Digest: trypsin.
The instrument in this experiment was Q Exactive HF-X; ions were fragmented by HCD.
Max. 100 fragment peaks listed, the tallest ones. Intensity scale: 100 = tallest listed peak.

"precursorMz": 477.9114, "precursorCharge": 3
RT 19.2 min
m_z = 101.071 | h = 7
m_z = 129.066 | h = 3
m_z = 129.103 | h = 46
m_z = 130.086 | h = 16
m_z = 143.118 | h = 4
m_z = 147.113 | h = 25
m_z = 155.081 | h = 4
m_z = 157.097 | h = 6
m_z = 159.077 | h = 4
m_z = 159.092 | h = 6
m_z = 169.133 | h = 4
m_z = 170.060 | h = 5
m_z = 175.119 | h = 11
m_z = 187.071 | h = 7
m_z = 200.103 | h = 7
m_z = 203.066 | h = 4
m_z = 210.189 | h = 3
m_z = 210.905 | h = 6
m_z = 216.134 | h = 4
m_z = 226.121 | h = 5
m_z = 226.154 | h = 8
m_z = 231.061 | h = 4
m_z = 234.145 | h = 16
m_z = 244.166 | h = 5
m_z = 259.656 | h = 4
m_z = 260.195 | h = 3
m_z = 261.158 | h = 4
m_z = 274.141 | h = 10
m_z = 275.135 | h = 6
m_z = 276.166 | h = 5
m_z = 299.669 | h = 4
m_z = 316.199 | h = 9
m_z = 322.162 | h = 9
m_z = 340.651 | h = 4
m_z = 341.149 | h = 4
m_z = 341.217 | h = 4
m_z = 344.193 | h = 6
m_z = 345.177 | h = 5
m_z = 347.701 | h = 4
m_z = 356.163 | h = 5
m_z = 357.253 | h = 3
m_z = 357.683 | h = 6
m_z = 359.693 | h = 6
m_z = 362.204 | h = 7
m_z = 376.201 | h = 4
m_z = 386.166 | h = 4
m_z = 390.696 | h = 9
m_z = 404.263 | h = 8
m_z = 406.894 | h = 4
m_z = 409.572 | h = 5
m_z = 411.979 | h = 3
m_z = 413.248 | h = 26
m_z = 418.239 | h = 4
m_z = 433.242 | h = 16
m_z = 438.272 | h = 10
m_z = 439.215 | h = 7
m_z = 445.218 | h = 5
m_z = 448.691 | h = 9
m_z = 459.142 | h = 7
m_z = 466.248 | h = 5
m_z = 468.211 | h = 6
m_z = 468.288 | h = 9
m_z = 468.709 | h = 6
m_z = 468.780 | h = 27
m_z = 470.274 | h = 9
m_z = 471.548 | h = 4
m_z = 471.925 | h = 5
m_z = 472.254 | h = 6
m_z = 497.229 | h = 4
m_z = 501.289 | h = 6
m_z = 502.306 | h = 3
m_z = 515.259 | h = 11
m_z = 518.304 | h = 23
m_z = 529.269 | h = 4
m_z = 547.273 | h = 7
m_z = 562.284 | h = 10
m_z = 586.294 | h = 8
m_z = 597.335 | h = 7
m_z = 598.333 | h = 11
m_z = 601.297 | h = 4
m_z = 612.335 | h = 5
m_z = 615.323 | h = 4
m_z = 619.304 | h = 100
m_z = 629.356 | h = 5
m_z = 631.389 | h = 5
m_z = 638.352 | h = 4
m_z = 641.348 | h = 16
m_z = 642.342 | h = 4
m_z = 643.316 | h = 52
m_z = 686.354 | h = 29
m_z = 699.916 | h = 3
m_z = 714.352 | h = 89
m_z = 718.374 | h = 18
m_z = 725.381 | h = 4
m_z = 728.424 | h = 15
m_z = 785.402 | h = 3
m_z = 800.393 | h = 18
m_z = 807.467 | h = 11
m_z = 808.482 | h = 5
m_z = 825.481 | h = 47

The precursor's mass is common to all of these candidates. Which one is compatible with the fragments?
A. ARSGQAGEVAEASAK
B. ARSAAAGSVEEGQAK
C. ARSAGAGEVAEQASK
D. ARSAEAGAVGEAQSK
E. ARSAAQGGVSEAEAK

Best fit: D

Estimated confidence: 99%
Peak assignments:
- Q immonium, 101.071
- y1-H2O, 129.103
- y1-NH3, 130.086
- y1, 147.113
- int(AGA), 200.103
- y2-H2O, 216.134
- y2, 234.145
- b7^2+, 322.162
- y3-H2O, 344.193
- y3-NH3, 345.177
- b8^2+, 357.683
- y7^2+, 359.693
- y3, 362.204
- int(GEAQ), 386.166
- y4, 433.242
- b5, 515.259
- y5, 562.284
- b6, 586.294
- y6-H2O, 601.297
- a7, 615.323
- y6, 619.304
- b7, 643.316
- a8, 686.354
- b8, 714.352
- y7, 718.374